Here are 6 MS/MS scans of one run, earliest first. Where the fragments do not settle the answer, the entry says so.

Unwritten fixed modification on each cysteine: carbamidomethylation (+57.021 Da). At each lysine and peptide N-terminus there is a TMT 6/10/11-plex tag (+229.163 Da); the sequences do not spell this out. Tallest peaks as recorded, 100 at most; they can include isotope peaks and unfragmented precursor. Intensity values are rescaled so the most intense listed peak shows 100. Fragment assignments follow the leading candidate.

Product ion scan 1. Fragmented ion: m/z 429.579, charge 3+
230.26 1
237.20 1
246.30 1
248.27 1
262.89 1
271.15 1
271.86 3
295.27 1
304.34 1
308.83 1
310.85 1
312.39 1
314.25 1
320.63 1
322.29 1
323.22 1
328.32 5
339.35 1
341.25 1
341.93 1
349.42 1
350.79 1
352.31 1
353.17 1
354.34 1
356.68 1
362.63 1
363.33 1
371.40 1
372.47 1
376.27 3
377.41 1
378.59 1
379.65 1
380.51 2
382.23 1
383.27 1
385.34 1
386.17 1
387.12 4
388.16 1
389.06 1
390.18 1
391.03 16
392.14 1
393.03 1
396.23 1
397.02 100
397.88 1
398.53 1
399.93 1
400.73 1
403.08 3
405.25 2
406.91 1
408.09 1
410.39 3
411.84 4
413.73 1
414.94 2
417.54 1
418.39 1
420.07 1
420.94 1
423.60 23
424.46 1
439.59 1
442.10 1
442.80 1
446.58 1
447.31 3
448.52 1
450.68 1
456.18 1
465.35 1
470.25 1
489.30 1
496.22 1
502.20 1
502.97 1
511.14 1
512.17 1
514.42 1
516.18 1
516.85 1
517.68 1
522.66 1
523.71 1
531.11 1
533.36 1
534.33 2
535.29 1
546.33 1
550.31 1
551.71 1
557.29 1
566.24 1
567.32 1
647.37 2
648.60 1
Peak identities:
- y1, 376.27
- y2, 447.31
- y3, 534.33
- b3-98(2+), 271.86
- b4-98(2+), 328.32
- b5-18(2+), 411.84
- precursor-98(3+), 397.02
- precursor-18(3+), 423.60
- y1 isotope, 377.41
- y3 isotope, 535.29
Proposed sequence: RSS[+79.9663]LSAK
Match probability: 55%
Lower-ranked matches: RS[+79.9663]SLSAK, probability 40%
The fragments leave the site open.

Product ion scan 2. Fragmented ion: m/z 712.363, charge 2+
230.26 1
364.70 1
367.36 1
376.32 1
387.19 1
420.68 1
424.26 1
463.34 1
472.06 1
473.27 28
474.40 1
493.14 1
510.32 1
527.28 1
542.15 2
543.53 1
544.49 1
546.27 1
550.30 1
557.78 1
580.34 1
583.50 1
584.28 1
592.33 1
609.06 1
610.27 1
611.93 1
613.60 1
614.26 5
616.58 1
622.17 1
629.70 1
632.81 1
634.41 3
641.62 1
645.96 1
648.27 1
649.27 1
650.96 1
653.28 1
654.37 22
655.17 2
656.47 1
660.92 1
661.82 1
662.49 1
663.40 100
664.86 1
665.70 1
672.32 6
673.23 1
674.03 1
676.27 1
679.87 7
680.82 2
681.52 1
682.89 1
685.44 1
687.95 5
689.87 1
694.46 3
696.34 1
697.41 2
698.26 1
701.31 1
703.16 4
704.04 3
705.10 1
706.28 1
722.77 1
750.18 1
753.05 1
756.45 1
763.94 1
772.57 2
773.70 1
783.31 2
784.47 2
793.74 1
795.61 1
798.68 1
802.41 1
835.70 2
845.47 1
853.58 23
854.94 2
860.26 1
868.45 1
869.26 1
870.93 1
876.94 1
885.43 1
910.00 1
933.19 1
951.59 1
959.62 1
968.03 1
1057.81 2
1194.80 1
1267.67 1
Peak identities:
- y2, 473.27
- y3-98, 542.15
- b6-98, 853.58
- precursor-98(2+), 663.40
- y2 isotope, 474.40
Proposed sequence: HGCLSS[+79.9663]PK
Match probability: 95%
Molecular formula: C52[13C]8H101N14[15N]2O19PS

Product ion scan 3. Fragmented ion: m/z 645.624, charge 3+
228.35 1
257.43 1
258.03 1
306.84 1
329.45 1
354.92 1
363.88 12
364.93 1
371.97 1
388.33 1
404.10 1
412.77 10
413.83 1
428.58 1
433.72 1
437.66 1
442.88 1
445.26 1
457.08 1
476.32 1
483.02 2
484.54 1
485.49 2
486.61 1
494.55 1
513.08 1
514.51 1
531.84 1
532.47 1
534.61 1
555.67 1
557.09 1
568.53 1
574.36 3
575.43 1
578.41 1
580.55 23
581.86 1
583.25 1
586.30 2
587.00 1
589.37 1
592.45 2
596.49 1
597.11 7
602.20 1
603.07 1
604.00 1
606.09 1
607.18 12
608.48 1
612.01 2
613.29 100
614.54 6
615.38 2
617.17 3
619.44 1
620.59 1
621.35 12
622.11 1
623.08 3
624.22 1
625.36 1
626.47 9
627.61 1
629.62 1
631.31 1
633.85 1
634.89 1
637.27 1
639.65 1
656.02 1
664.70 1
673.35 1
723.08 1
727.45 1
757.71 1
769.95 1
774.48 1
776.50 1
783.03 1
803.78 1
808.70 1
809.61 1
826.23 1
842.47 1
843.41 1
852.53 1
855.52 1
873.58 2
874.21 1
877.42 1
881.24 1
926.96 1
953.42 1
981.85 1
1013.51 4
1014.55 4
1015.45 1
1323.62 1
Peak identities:
- y7(2+), 412.77
- y7-98(2+), 363.88
- y9-98(2+), 483.02
- b8-98, 1013.51
- precursor-98(3+), 613.29
Proposed sequence: NSLETVGT[+79.9663]PDS[+79.9663]GRGR
Match probability: 85%
Molecular formula: C69[13C]4H126N23[15N]O33P2

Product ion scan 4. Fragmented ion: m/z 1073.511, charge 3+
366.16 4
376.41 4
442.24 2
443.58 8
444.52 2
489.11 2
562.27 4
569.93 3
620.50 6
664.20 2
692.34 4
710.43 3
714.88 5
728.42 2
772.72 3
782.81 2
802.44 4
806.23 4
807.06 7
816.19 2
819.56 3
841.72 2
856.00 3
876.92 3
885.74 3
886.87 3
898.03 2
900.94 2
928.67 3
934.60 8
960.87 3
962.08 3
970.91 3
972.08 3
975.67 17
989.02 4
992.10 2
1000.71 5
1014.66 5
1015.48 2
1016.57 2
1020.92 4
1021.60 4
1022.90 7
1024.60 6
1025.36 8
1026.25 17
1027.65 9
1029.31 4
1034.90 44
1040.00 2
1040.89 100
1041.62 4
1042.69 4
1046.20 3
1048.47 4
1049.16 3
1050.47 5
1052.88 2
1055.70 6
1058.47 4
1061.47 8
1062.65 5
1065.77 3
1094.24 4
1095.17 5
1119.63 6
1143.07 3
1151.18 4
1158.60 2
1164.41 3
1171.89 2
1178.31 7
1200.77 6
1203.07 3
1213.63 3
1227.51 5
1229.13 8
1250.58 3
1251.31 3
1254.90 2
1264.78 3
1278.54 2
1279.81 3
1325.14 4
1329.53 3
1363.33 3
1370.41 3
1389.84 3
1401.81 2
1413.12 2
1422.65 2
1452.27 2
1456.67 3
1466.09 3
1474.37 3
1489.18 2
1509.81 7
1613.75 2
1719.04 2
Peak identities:
- y1, 376.41
- y5, 819.56
- y6, 934.60
- y11, 1509.81
- b4, 885.74
- b4(2+), 443.58
- b18(2+), 1200.77
- b19(2+), 1264.78
- b17-98(2+), 1094.24
Proposed sequence: NLAKPGVTSTS[+79.9663]DSEDEDDQEGEK
Match probability: 45%
Lower-ranked matches: NLAKPGVTST[+79.9663]SDSEDEDDQEGEK, probability 20%; NLAKPGVTS[+79.9663]TSDSEDEDDQEGEK, probability 20%; NLAKPGVTSTSDS[+79.9663]EDEDDQEGEK, probability 10%
The fragments leave the site open.

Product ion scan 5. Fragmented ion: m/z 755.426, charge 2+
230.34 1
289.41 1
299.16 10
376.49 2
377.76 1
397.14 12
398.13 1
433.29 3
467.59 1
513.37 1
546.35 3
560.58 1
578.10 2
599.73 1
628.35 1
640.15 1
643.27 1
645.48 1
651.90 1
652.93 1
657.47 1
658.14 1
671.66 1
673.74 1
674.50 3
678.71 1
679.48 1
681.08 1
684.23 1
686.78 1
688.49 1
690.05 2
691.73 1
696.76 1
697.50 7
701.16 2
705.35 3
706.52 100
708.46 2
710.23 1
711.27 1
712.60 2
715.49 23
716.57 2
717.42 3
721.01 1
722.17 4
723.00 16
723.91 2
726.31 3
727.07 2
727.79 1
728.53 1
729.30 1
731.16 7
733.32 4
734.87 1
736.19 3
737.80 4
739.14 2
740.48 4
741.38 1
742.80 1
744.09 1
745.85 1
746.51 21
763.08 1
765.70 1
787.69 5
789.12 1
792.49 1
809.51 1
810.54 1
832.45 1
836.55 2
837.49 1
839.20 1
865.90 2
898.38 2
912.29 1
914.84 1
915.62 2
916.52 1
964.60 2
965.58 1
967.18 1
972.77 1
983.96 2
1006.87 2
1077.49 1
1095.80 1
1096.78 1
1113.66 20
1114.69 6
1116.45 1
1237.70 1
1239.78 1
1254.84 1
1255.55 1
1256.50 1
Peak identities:
- y2, 433.29
- y3, 546.35
- y4, 674.50
- y5, 787.69
- y8, 1113.66
- b1, 397.14
- b4, 723.00
- b5, 836.55
- b4-18, 705.35
- precursor-98(2+), 706.52
- precursor-18(2+), 746.51
- b1 isotope, 398.13
- b4 isotope, 723.91
- b5 isotope, 837.49
- y8 isotope, 1114.69
Proposed sequence: S[+79.9663]PTQLQLGK
Match probability: 99%
Molecular formula: C58[13C]8H115N14[15N]2O21P

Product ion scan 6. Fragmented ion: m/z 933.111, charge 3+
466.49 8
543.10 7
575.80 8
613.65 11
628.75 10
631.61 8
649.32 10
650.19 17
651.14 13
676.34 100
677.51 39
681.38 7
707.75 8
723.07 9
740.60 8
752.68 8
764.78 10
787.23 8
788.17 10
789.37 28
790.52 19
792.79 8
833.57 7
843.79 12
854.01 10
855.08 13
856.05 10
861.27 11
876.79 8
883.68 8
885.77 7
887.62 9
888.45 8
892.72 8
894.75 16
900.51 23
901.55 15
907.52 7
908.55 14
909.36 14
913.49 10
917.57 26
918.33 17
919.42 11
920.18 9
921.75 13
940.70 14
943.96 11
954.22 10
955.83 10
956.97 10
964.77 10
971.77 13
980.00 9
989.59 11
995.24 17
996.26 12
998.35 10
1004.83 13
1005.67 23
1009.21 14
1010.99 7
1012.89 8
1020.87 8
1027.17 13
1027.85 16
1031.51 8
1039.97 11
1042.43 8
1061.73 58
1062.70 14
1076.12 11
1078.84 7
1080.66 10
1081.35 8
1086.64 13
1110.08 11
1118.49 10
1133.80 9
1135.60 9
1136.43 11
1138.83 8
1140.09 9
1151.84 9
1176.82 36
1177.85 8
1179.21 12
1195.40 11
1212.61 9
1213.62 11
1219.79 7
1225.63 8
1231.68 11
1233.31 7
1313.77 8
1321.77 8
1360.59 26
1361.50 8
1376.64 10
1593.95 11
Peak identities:
- y6, 676.34
- y7, 789.37
- y9, 989.59
- b7, 1031.51
- b9, 1231.68
- b10, 1360.59
- b15(2+), 940.70
- b16(2+), 1004.83
- b17(2+), 1061.73
- b18(2+), 1110.08
- y21-98(2+), 1135.60
- y22-98(2+), 1179.21
- b9-18, 1213.62
- b21-98(2+), 1219.79
- y10 or b8, 1118.49
- y6 isotope, 677.51
- b10 isotope, 1361.50
Proposed sequence: LSYAS[+79.9663]AESLETMSEAELPLGFSR
Match probability: 55%
Lower-ranked matches: LS[+79.9663]YASAESLETMSEAELPLGFSR, probability 35%; LSY[+79.9663]ASAESLETMSEAELPLGFSR, probability 5%
The fragments leave the site open.

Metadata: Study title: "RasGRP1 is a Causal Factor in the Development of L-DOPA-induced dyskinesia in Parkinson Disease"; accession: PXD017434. Sample origin: Mus musculus. The study asks how striatal RasGRP1 contributes to L-DOPA-induced dyskinesia in a 6-hydroxydopamine lesioned mouse model of Parkinson disease. Striatum from wild type and RasGRP1 knockout mice treated with L-DOPA was analysed by TMT-labelled phosphoproteomics, with both genotypes multiplexed in each plex. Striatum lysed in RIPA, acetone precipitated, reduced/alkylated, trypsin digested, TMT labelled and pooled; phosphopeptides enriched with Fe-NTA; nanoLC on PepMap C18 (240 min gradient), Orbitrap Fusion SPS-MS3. Sample details: material: striatum; treatment: L-DOPA; extract: phosphopeptide enrichment (Fe-NTA). Enzyme: trypsin. The mass spectrometer used was Orbitrap Fusion, with CID as the fragmentation method. The fragment scans are low resolution (about ±0.5 m/z).